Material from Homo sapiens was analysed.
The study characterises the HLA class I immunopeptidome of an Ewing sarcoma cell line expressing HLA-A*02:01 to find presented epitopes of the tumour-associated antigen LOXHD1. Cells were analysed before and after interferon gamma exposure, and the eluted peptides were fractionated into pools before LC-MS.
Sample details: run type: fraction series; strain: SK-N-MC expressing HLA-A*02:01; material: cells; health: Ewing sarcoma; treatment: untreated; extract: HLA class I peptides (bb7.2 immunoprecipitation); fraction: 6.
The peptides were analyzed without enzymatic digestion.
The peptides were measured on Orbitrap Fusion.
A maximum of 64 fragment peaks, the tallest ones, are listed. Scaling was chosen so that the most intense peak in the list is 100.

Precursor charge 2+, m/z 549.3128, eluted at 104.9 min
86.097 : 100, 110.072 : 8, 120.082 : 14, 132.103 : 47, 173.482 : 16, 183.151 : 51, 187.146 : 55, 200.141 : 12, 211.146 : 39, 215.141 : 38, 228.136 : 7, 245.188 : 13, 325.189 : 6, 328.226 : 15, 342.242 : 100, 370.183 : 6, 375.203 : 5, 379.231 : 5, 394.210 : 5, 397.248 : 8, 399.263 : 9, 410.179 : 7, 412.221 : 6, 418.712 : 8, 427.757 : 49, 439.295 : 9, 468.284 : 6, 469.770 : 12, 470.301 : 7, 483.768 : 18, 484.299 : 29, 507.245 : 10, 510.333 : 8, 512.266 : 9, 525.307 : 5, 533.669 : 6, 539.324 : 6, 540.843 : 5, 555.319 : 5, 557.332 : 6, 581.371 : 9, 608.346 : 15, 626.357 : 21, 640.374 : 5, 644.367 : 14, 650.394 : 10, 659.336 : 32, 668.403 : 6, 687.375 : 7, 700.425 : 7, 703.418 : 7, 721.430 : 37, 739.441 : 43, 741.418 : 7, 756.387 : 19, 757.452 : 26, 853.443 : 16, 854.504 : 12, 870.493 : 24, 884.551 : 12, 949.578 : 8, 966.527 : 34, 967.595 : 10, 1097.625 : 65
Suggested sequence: NLFHFPPLI - high
Modifications: none; Theoretical neutral mass: 1096.6070 Da; Precursor mass error: +3.7 ppm; Explained intensity: 45%; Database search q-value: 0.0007; Source protein: Mitogen-activated protein kinase kinase kinase 20 (MAP3K20, Q9NYL2); Precursor neutral mass: 1096.611 Da
Annotation:
86.097 : 100 imm(L/I), 110.072 : 8 imm(H), 120.082 : 14 imm(F), 132.103 : 47 y1, 173.482 : 16 ?, 183.151 : 51 ?, 187.146 : 55 ?, 200.141 : 12 a2, 211.146 : 39 ?, 215.141 : 38 ?, 228.136 : 7 b2, 245.188 : 13 y2, 325.189 : 6 ?, 328.226 : 15 ?, 342.242 : 100 y3, 370.183 : 6 b6-NH3(2+), 375.203 : 5 b3, 379.231 : 5 ?, 394.210 : 5 ?, 397.248 : 8 ?, 399.263 : 9 ?, 410.179 : 7 ?, 412.221 : 6 ?, 418.712 : 8 b7-NH3(2+), 427.757 : 49 ?, 439.295 : 9 y4, 468.284 : 6 ?, 469.770 : 12 ?, 470.301 : 7 ?, 483.768 : 18 b8(2+), 484.299 : 29 ?, 507.245 : 10 ?, 510.333 : 8 ?, 512.266 : 9 b4, 525.307 : 5 ?, 533.669 : 6 ?, 539.324 : 6 ?, 540.843 : 5 ?, 555.319 : 5 ?, 557.332 : 6 ?, 581.371 : 9 ?, 608.346 : 15 ?, 626.357 : 21 ?, 640.374 : 5 ?, 644.367 : 14 ?, 650.394 : 10 ?, 659.336 : 32 b5, 668.403 : 6 ?, 687.375 : 7 ?, 700.425 : 7 ?, 703.418 : 7 ?, 721.430 : 37 ?, 739.441 : 43 ?, 741.418 : 7 ?, 756.387 : 19 b6, 757.452 : 26 ?, 853.443 : 16 b7, 854.504 : 12 ?, 870.493 : 24 y7, 884.551 : 12 ?, 949.578 : 8 ?, 966.527 : 34 b8, 967.595 : 10 ?, 1097.625 : 65 p